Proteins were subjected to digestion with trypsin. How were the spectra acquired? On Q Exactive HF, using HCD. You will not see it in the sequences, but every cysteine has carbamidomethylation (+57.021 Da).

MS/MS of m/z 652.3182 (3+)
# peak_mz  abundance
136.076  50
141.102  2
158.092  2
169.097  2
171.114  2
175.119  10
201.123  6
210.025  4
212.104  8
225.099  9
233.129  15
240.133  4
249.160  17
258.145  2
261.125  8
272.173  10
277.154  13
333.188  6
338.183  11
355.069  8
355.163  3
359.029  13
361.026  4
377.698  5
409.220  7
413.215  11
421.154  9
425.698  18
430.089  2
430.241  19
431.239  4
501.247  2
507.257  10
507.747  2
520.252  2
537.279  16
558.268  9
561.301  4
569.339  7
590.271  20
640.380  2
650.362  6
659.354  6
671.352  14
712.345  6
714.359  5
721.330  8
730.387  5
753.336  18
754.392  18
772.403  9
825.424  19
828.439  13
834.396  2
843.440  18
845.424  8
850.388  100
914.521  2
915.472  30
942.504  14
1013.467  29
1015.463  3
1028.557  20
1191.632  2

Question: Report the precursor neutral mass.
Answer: The m/z less the proton mass (1.00728), all multiplied by 3, is 1953.933 Da.

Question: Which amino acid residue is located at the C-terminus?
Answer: It is arginine (R).

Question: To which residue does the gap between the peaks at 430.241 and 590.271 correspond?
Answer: The residue matching the gap of 160.030 is cysteine (C) with carbamidomethylation, residue mass 160.031.

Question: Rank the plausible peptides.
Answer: SHLYGITAVYPYCPTGR
Match confidence: firm

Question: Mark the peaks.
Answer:
- 136.076: imm(Y)
- 158.092: y(1)-NH3
- 171.114: int. GI
- 175.119: y(1)
- 225.099: b(2)
- 233.129: int. YP-CO
- 249.160: int. LY-CO
- 261.125: int. YP
- 277.154: int. LY
- 333.188: y(3)
- 338.183: b(3)
- 377.698: b(7)-H2O²⁺
- 413.215: y(4)-NH3
- 421.154: int. PYC
- 425.698: y(7)²⁺
- 430.241: y(4)
- 501.247: b(4)
- 558.268: b(5)
- 590.271: y(5)
- 671.352: b(6)
- 753.336: y(6)
- 754.392: b(7)-H2O
- 772.403: b(7)
- 825.424: b(8)-H2O
- 843.440: b(8)
- 850.388: y(7)
- 942.504: b(9)